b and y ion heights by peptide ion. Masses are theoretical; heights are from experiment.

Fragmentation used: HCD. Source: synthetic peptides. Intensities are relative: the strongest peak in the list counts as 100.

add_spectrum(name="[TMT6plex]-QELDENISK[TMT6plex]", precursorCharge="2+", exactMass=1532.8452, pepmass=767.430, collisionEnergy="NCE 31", ms2=[(715.382, 100, "b4+"), (819.477, 93, "y5+"), (463.308, 56, "y2+"), (487.271, 55, "b2+"), (1176.631, 53, "y8+"), (358.229, 49, "b1+"), (1047.588, 38, "y7+"), (934.504, 35, "y6+"), (376.276, 32, "y1+"), (690.435, 31, "y4+"), (1071.552, 30, "b7+"), (958.468, 29, "b6+"), (844.425, 28, "b5+"), (600.355, 27, "b3+"), (1158.584, 19, "b8+"), (576.392, 16, "y3+")])

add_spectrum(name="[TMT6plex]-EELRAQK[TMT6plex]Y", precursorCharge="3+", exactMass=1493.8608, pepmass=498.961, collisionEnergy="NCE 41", ms2=[(488.255, 100, "b2+"), (504.314, 43, "y6++"), (539.339, 40, "y2+"), (738.435, 34, "y4+"), (359.213, 33, "b1+"), (601.339, 29, "b3+"), (667.398, 19, "y3+"), (568.835, 16, "y7++"), (379.224, 12, "b4++"), (182.081, 10, "y1+"), (956.536, 9, "b6+"), (478.772, 5, "b6++"), (828.478, 5, "b5+"), (447.772, 4, "y5++")])

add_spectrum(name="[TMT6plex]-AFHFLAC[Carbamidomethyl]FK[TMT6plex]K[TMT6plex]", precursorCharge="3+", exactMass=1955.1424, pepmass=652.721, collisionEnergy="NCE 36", ms2=[(585.335, 100, "b3+"), (301.207, 92, "b1+"), (376.276, 92, "y1+"), (448.276, 85, "b2+"), (686.415, 82, "y7++"), (754.944, 72, "y8++"), (1111.670, 59, "y5+"), (612.881, 56, "y6++"), (732.403, 53, "b4+"), (828.478, 53, "y9++"), (556.339, 50, "y5++"), (845.487, 41, "b5+"), (1040.633, 40, "y4+"), (1224.754, 40, "y6+"), (293.171, 37, "b3++"), (366.705, 35, "b4++"), (520.820, 34, "y4++"), (790.944, 26, "b9++"), (880.602, 26, "y3+"), (916.524, 26, "b6+"), (1371.822, 22, "y7+"), (733.534, 20, "y2+"), (423.247, 15, "b5++"), (440.805, 12, "y3++"), (458.766, 12, "b6++"), (1076.555, 12, "b7+"), (367.270, 6, "y2++"), (538.781, 3, "b7++")])

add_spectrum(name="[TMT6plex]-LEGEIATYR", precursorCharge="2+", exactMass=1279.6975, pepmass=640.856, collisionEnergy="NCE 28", ms2=[(175.119, 100, "y1+"), (658.361, 93, "b4+"), (343.254, 65, "b1+"), (623.351, 64, "y5+"), (472.297, 52, "b2+"), (842.482, 46, "b6+"), (809.415, 38, "y7+"), (938.458, 38, "y8+"), (771.445, 36, "b5+"), (943.530, 31, "b7+"), (338.182, 13, "y2+"), (510.267, 12, "y4+"), (439.230, 8, "y3+"), (529.318, 8, "b3+")])

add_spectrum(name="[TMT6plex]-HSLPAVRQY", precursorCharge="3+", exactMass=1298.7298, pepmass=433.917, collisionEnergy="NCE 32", ms2=[(733.399, 100, "y6+"), (454.261, 72, "b2+"), (636.346, 53, "y5+"), (565.309, 25, "y4+"), (567.345, 23, "b3+"), (367.229, 22, "b1+"), (367.203, 15, "y6++"), (227.634, 12, "b2++"), (184.118, 6, "b1++"), (466.241, 6, "y3+"), (182.081, 1, "y1+"), (284.176, 1, "b3++")])

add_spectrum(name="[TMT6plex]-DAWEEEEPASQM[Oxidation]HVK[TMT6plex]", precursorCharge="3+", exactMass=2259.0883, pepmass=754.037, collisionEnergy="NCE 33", ms2=[(376.276, 100, "y1+"), (475.344, 62, "y2+"), (1118.484, 48, "b7+"), (612.403, 43, "y3+"), (731.356, 38, "b4+"), (989.441, 36, "b6+"), (860.399, 32, "b5+"), (345.197, 26, "b1+"), (602.314, 26, "b3+"), (306.705, 25, "y3++"), (416.234, 22, "b2+"), (571.813, 13, "y8++"), (759.438, 7, "y4+"), (487.768, 6, "y6++"), (380.223, 5, "y4++"), (1286.574, 5, "b9+"), (523.287, 2, "y7++"), (974.529, 2, "y6+"), (1142.619, 2, "y8+"), (1215.537, 2, "b8+"), (1373.606, 2, "b10+"), (1501.664, 2, "b11+")])

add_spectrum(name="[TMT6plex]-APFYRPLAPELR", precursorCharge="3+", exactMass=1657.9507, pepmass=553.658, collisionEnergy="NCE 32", ms2=[(686.385, 100, "b10++"), (288.203, 60, "y2+"), (432.750, 31, "b5++"), (795.472, 30, "y7+"), (175.119, 15, "y1+"), (679.883, 14, "y11++"), (573.337, 13, "b8++"), (742.927, 13, "b11++"), (545.328, 12, "b3+"), (301.207, 11, "b1+"), (514.298, 6, "y4+"), (585.336, 6, "y5+"), (708.392, 6, "b4+"), (398.240, 5, "y7++"), (537.819, 2, "b7++"), (621.863, 2, "b9++"), (698.420, 2, "y6+"), (476.290, 1, "y8++")])

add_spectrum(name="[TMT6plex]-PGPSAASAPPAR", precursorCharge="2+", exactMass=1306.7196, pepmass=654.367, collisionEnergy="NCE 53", ms2=[(175.119, 100, "y1+"), (440.262, 52, "y4+"), (639.366, 40, "b5+"), (384.244, 34, "b2+"), (568.329, 28, "b4+"), (710.403, 25, "b6+"), (797.435, 18, "b7+"), (343.209, 12, "y3+"), (511.299, 10, "y5+"), (246.156, 6, "y2+"), (598.331, 5, "y6+"), (868.473, 5, "b8+"), (669.368, 4, "y7+"), (327.223, 3, "b1+"), (740.405, 3, "y8+")])

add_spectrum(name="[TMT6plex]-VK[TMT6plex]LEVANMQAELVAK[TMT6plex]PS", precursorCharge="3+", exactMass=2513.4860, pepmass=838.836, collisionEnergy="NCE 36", ms2=[(606.889, 100, "b7++"), (736.439, 59, "b9++"), (836.479, 45, "b11++"), (672.410, 43, "b8++"), (631.398, 42, "y4+"), (464.815, 41, "b4++"), (549.868, 36, "b6++"), (771.958, 33, "b10++"), (514.349, 28, "b5++"), (730.466, 27, "y5+"), (560.361, 15, "y3+"), (843.550, 14, "y6+"), (203.103, 11, "y2+"), (893.021, 11, "b12++"), (1043.630, 10, "y8+"), (972.593, 9, "y7+"), (928.623, 8, "b4+"), (1212.772, 7, "b7+"), (1027.692, 6, "b5+"), (1098.729, 6, "b6+"), (329.239, 5, "b1+"), (400.294, 5, "b3++"), (686.497, 4, "b2+"), (942.555, 4, "b13++"), (343.752, 3, "b2++"), (799.581, 3, "b3+"), (1171.688, 3, "y9+"), (1343.812, 3, "b8+"), (978.074, 1, "b14++"), (1156.703, 1, "b15++")])

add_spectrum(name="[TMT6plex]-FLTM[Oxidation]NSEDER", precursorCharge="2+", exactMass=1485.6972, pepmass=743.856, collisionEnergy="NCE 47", ms2=[(304.162, 100, "y2+"), (175.119, 67, "y1+"), (377.239, 51, "b1+"), (490.323, 23, "b2+"), (591.370, 17, "b3+"), (419.188, 9, "y3+"), (548.231, 4, "y4+"), (749.306, 3, "y6+"), (635.263, 2, "y5+")])